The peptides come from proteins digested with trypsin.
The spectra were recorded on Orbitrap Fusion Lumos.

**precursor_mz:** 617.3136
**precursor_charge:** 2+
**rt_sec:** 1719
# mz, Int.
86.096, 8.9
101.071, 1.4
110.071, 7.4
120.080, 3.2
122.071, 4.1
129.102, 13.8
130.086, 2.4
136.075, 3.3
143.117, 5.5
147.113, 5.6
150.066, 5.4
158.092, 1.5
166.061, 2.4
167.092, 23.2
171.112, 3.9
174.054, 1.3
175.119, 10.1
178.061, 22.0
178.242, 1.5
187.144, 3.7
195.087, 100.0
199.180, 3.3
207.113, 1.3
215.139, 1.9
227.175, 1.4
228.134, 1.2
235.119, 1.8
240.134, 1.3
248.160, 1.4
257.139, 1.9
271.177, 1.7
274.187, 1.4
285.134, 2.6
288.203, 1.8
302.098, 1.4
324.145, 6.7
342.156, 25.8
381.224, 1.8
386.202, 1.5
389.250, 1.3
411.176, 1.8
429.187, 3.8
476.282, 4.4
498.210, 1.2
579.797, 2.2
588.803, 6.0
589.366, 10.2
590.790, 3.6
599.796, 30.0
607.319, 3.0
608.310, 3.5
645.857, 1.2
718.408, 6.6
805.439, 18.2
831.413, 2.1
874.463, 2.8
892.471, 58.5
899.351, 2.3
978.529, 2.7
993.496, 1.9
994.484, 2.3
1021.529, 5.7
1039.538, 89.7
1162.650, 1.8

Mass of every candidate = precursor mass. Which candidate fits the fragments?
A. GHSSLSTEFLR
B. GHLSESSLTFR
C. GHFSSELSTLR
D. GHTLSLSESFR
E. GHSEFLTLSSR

GHFSSELSTLR, listed as C.

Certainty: very high
Labelled peaks: 195.087: b(2); 1039.538: y(9); 892.471: y(8); 342.156: b(3); 167.092: a(2); 805.439: y(7); 589.366: y(5); 175.119: y(1); 86.096: Imm-L/I; 110.071: Imm-H; 324.145: b(3)-H2O; 718.408: y(6); 588.803: y(10)++; 1021.529: y(9)-H2O; 476.282: y(4); 429.187: b(4); 187.144: internal-TL-CO; 608.310: precursor-H2O++; 120.080: Imm-F; 874.463: y(8)-H2O; 285.134: internal-HF; 579.797: y(10)-H2O++; 215.139: internal-TL; 257.139: internal-HF-CO; 288.203: y(2); 411.176: b(4)-H2O; 271.177: y(2)-NH3; 158.092: y(1)-NH3; 389.250: y(3); 498.210: b(5)-H2O